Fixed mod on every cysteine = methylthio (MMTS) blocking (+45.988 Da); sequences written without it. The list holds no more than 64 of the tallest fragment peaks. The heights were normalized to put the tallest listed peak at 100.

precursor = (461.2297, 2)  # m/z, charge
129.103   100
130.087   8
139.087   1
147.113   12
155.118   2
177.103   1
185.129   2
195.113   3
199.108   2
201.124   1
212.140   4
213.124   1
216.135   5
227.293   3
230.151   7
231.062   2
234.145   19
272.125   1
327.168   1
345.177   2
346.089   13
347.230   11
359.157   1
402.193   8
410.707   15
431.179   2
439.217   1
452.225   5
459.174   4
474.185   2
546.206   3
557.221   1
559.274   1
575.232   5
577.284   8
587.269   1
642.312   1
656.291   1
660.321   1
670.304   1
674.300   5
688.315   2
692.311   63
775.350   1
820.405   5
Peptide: TKDDDLSK
Posterior probability: 99%
Next best: -
Modifications: none | Calculated mass: 920.4451 Da | Mass error: -0.3 ppm | Matched intensity: 93% | Backbone bonds with an ion: 6 of 7 | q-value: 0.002 | Residues whose order the peaks leave open: none
Fragment assignments:
129.103   100 y1-H2O+
130.087   8 y1-NH3+
139.087   1 unknown
147.113   12 y1+
155.118   2 unknown
177.103   1 unknown
185.129   2 unknown
195.113   3 unknown
199.108   2 unknown
201.124   1 LS internal
212.140   4 b2-H2O+
213.124   1 b2-NH3+
216.135   5 y2-H2O+
227.293   3 unknown
230.151   7 b2+
231.062   2 DD internal
234.145   19 y2+
272.125   1 unknown
327.168   1 b3-H2O+
345.177   2 b3+
346.089   13 DDD internal
347.230   11 y3+
359.157   1 KDD internal
402.193   8 y7-NH3++
410.707   15 y7++
431.179   2 DDLS internal
439.217   1 unknown
452.225   5 prec-H2O++
459.174   4 DDDL internal
474.185   2 KDDD internal
546.206   3 unknown
557.221   1 b5-H2O+
559.274   1 y5-H2O+
575.232   5 b5+
577.284   8 y5+
587.269   1 unknown
642.312   1 unknown
656.291   1 unknown
660.321   1 a6+
670.304   1 b6-H2O+
674.300   5 y6-H2O+
688.315   2 b6+
692.311   63 y6+
775.350   1 b7+
820.405   5 y7+

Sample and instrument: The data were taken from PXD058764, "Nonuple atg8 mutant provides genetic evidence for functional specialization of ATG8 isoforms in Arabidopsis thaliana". organism=Arabidopsis thaliana. Proteins were subjected to digestion with trypsin. The peptide ions were fragmented by HCD; the mass spectrometer was Orbitrap Exploris 480.